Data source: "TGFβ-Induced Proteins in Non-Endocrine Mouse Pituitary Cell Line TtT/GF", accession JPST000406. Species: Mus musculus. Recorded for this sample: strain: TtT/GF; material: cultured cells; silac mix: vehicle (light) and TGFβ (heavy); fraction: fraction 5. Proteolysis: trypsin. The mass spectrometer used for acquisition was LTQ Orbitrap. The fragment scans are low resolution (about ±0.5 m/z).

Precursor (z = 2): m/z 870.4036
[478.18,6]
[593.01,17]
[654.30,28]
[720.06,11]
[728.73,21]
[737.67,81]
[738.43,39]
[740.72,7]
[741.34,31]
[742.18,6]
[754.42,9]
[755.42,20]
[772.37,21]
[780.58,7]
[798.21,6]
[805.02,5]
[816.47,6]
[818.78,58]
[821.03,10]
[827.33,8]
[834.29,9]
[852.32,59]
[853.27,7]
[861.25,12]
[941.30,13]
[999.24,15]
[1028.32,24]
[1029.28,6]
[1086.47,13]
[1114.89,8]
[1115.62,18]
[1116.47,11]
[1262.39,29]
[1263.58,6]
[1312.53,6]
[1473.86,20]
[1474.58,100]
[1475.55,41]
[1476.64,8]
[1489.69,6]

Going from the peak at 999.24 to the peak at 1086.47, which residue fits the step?
Between the peaks lies a gap of 87.23, matching serine (S), for which the residue mass is 87.03.

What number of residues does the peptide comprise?
Residue count: 16.

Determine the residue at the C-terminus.
Residue: lysine (K).

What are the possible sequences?
MK(+6.02)PDFSSAESPEMSGK(+6.02)
How sure: very high, 99%
Competing matches: none found

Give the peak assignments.
b4 at 478.18, y6 at 654.30, y14-H2O++ at 728.73, y14++ at 737.67, y7 at 741.34, y7 isotope at 742.18, y15++ at 805.02, b8-H2O at 852.32, prec-H2O++ at 861.25, y9 at 941.30, b9 at 999.24, y10 at 1028.32, y10 isotope at 1029.28, b10 at 1086.47, y11 at 1115.62, y11 isotope at 1116.47, y12 at 1262.39, y12 isotope at 1263.58, b12 at 1312.53, y14 at 1474.58, y14 isotope at 1475.55

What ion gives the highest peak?
At m/z 1474.58: y14, corresponding to the last 14 residues (PDFSSAESPEMSGK), charge 1+.

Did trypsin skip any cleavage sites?
Missed sites: 0.

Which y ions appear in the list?
y6, y7, y9, y10, y11, y12, y14 and y15.

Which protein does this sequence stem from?
Dehydrogenase/reductase SDR family member 1 (Dhrs1, Q99L04), residues 219 to 234.